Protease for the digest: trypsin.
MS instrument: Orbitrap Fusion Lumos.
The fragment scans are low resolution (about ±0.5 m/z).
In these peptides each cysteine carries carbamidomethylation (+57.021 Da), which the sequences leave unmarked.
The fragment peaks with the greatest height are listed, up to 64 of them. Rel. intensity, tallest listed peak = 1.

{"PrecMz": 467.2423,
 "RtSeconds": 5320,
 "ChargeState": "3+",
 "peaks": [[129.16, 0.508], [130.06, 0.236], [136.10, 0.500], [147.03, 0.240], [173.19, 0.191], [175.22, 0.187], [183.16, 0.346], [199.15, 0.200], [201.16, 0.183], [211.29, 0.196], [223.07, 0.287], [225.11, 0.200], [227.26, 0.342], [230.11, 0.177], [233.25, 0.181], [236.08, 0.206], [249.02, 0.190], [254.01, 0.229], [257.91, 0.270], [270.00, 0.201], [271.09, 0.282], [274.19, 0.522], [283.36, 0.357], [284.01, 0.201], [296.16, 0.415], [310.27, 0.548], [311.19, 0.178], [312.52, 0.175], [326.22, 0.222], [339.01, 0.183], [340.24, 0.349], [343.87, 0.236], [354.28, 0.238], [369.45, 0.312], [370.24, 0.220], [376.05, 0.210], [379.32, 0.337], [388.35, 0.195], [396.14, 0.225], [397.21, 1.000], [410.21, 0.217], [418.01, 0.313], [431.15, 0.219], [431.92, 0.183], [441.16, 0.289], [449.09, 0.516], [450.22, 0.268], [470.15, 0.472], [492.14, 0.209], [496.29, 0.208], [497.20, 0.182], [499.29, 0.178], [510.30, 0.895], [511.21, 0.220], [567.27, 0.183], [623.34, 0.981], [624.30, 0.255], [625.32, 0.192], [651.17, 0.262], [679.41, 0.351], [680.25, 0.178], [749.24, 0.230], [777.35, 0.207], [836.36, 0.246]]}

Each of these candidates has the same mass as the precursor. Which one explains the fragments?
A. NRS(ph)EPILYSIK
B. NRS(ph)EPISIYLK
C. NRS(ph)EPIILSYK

C, namely NRS(ph)EPIILSYK. Count the b and y ions that match: 9 for A, 8 for B and 12 for C.

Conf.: 99%
Assigned peaks:
ion	m/z
y1-H2O	129.16
Y immonium	136.10
y1	147.03
y3^2	199.15
b2	271.09
y2	310.27
y5^2	312.52
b6-H3PO4^2 or b3-H3PO4	340.24
y3	397.21
a3	410.21
y4	510.30
y4+i	511.21
b4	567.27
y5	623.34
y5+i	624.30
b6	777.35